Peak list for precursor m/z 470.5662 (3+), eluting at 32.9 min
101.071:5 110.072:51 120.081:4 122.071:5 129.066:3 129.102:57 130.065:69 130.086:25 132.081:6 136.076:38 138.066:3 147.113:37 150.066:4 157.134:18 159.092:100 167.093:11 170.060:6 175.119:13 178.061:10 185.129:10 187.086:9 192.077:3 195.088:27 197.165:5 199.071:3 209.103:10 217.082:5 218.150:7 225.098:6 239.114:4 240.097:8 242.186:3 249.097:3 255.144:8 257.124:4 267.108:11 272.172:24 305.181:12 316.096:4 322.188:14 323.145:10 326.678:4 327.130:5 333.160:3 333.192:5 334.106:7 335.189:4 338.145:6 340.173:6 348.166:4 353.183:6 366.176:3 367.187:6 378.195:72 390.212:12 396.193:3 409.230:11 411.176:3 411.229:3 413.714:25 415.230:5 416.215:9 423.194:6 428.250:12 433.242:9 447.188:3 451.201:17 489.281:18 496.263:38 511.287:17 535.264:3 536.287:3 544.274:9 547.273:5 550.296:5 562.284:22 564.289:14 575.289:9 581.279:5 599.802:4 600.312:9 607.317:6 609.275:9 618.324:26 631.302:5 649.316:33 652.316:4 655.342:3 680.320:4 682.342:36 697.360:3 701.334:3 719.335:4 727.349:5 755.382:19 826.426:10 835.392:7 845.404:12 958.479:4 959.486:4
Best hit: KLGEM[+15.9949]WSEQSAK (prob. 90%)
Mods: oxidation on M5 | Bonds covered: 9 of 11 | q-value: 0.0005 | Protein match: High mobility group protein B2 (HMGB2, P26583) | Taxon: Homo sapiens | Measured neutral mass: 1408.677 Da | Order taken from the database: K1-L2, G3-E4
Fragment ions: 147.11 is y1 +K, 218.15 is y2 +A, 305.18 is y3 +S, 433.24 is y4 +Q, 562.28 is y5 +E, 649.32 is y6 +S, 835.39 is y7 +W, 242.19 is b2 +KL, 428.25 is b4 +GE, 575.29 is b5 +M[+15.9949], 129.10 is y1-H2O, 130.09 is y1-NH3, 415.23 is y4-H2O, 416.22 is y4-NH3, 544.27 is y5-H2O, 631.30 is y6-H2O, 411.23 is b4-NH3, 511.29 is b5-CH4SO, 316.10 is int GEM[+15.9949]-H2O, 334.11 is int GEM[+15.9949], 447.19 is int LGEM[+15.9949], 101.07 is imm(Q), 159.09 is imm(W)

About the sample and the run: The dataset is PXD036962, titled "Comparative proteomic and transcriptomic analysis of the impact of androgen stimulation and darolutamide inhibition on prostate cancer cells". The sample comes from Homo sapiens. The sample: strain: VCaP; material: prostate cancer cell line. Proteins were cut into peptides with trypsin. Acquisition details: instrument Q Exactive Plus, fragmentation HCD.